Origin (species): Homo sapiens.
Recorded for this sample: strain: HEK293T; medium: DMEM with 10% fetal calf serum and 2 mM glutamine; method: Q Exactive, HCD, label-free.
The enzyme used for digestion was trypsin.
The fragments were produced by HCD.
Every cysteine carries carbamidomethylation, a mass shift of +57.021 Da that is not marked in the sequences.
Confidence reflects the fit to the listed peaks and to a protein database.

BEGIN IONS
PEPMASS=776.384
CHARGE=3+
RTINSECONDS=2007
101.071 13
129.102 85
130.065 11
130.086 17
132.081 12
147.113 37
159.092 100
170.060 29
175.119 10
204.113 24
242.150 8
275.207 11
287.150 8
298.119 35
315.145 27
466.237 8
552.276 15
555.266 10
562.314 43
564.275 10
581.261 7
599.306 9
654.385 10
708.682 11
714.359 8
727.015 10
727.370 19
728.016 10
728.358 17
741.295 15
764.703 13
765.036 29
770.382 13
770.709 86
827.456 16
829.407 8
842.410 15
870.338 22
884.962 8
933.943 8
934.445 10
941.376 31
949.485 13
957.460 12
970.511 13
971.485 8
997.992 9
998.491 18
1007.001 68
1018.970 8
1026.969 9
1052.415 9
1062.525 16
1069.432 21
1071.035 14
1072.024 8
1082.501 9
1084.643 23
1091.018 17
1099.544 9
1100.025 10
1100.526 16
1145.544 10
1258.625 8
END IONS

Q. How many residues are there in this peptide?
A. A total of 19 residues.

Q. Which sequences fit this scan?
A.
1. WQDEDGKKQLEKDFSSMKK, probability 0.99

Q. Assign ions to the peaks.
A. 159.092 [imm(W)], 770.709 [p-NH3 3+], 129.102 [y(1)-H2O], 1007.001 [y(17) 2+], 147.113 [y(1)], 298.119 [b(2)-NH3], 315.145 [b(2)], 727.370 [y(6)], 998.491 [y(17)-NH3 2+], 1091.018 [b(18) 2+], 130.086 [y(1)-NH3], 1062.525 [y(18)-NH3 2+], 827.456 [y(14) 2+], 842.410 [y(7)], 1071.035 [y(18) 2+], 949.485 [y(16) 2+], 101.071 [imm(Q)], 770.382 [p-H2O 3+], 970.511 [y(8)], 275.207 [y(2)], 1026.969 [b(17) 2+], 997.992 [y(17)-H2O 2+], 1099.544 [y(9)], 1082.501 [y(9)-NH3], 714.359 [y(18) 3+], 884.962 [y(15) 2+], 242.150 [internal QL], 287.150 [a(2)]